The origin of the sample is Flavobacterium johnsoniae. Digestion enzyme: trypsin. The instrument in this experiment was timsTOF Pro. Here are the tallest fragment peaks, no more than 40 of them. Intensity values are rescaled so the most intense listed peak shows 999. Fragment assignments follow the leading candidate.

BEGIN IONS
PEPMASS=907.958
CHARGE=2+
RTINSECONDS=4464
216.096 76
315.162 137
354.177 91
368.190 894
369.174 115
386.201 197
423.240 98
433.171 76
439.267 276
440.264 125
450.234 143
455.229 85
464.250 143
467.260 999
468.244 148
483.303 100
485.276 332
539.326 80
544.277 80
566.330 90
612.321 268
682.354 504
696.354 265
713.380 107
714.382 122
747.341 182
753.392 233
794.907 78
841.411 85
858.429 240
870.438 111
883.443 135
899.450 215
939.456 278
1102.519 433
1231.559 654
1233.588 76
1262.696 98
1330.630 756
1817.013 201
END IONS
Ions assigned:
int. NT	216.096
b4-H2O	368.190
b4-NH3	369.174
b4	386.201
y4	464.250
b5-H2O	467.260
b5-NH3	468.244
b5	485.276
b6-H2O	566.330
y6	682.354
b7-NH3	696.354
b7	713.380
y7	753.392
b8-H2O	858.429
y16-H2O²⁺	870.438
y9	939.456
y10	1102.519
y11	1231.559
y12	1330.630
Assignment: GLNTVVEYGEAAFYGPK (0.90)
Chemical formula: C84H123N19O26 | Explained intensity: 71% | Bond coverage: 8 of 16 | From protein: Threonine--tRNA ligase (thrS, A5FP01) | Protein positions: 454-470